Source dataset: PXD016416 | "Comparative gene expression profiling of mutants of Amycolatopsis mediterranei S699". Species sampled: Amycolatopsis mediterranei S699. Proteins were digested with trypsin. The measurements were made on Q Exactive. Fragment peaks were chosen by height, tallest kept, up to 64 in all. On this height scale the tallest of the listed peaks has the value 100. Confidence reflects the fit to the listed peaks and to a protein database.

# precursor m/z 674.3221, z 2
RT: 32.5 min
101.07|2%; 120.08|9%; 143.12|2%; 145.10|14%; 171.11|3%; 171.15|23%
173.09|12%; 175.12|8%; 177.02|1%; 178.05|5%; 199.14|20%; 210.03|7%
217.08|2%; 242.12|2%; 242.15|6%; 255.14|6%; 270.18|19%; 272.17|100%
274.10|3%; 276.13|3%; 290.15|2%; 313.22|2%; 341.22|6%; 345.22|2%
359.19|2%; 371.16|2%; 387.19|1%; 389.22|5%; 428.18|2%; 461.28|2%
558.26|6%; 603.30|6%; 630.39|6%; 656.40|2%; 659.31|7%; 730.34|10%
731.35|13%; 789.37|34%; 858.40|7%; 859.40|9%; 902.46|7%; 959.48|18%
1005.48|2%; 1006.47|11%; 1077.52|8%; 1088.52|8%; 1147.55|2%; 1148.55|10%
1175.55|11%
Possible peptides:
- TASEGIGEEELGR (prob. 99%)
Mods: none
Formula: C54H90N16O24
Calculated monoisotopic mass: 1346.6314 Da
Error: -1.3 ppm
Share of listed intensity explained: 28%
Bond coverage: 8 of 12
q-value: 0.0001
Organism: Amycolatopsis mediterranei
Order not fixed by the main ion series: T1-A2, G7-E8, L11-G12
Peak annotations: y7 = 789.37, y9 = 959.48, a2 = 145.10, b2 = 173.09, y11 = 1175.55, y1 = 175.12, y10 = 1088.52, y8 = 902.46, y5 = 603.30, SEG internal = 274.10, b3-H2O = 242.12, y3 = 345.22, b5-H2O = 428.18, b4-H2O = 371.16
Likely co-fragmented peptide: VVAAFQATGNDPR (2+, m/z 673.35): b2 = 199.14, b3 = 270.18, y2 = 272.17, b4 = 341.22, y5 = 558.26, y6 = 659.31, y7 = 730.34, y8 = 858.40, y9 = 1005.48, y11 = 1147.55